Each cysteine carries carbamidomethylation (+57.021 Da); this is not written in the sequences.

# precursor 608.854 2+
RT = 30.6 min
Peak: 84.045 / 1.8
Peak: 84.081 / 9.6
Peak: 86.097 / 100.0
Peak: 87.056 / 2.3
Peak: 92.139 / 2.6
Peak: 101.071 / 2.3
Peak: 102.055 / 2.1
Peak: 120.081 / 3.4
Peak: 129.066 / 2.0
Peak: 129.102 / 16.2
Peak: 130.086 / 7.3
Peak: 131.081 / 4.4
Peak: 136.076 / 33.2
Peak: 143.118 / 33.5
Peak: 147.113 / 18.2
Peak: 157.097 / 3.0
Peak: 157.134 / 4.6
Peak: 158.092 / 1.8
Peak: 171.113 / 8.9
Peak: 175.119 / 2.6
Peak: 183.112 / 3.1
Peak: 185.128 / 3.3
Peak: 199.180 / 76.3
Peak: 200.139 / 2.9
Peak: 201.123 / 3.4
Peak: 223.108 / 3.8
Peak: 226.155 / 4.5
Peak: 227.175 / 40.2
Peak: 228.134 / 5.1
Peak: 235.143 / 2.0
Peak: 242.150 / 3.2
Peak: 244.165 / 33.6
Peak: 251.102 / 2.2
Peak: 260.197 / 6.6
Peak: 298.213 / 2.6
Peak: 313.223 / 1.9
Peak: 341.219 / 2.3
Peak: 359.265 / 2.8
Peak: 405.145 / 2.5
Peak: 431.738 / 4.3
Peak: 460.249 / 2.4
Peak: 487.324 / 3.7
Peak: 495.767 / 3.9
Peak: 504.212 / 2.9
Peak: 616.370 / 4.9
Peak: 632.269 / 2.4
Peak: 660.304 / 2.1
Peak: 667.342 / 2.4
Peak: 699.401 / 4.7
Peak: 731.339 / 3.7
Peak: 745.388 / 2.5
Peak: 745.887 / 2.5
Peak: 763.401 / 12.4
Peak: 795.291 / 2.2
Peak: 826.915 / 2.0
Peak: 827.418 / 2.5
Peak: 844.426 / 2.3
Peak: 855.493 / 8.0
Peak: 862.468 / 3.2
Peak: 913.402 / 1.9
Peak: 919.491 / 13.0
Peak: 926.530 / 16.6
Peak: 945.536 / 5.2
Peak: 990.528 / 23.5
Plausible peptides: {"LLAGVM(ox)EQVIK": "99%"}
Modified residues: oxidation on M6
Chemical formula: C54H97N13O16S
Theoretical neutral mass: 1215.6897 Da
Bond coverage: 9 of 10
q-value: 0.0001
Organism: Acetivibrio thermocellus
Neutral mass: 1215.693 Da
Residues the ladder does not order: none
Ion assignments:
* 86.097 = imm. L/I
* 199.180 = a2
* 227.175 = b2
* 990.528 = y9
* 147.113 = y1
* 926.530 = y9-CH4SO
* 129.102 = y1-H2O
* 919.491 = y8
* 763.401 = y6
* 84.081 = imm. K-NH3
* 855.493 = y8-CH4SO
* 130.086 = y1-NH3
* 260.197 = y2
* 228.134 = int(QV)
* 616.370 = y5
* 699.401 = y6-CH4SO
* 157.134 = int(LA-CO)
* 431.738 = y7++
* 495.767 = y9++
* 487.324 = y4
* 185.128 = int(LA)
* 242.150 = int(LAG)
* 862.468 = y7
* 157.097 = int(GV)
* 504.212 = int(VM(ox)EQ)
* 200.139 = int(QV-CO)
* 359.265 = y3
* 298.213 = b3
* 745.388 = y6-H2O
* 405.145 = int(M(ox)EQ)
* 460.249 = y8++
* 101.071 = imm. Q
* 341.219 = int(QVI)
* 102.055 = imm. E
* 129.066 = int(AG)
* 84.045 = imm. E-H2O

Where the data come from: Experimental condition: organism: SEM1b microbial consortium (Ruminiclostridium thermocellum, Coprothermobacter proteolyticus, Methanothermobacter thermautotrophicus and others); material: cells from culture; medium: spruce cellulose medium; time: 23 h. Protein cleavage by trypsin. MS instrument: Q Exactive | fragmentation: HCD.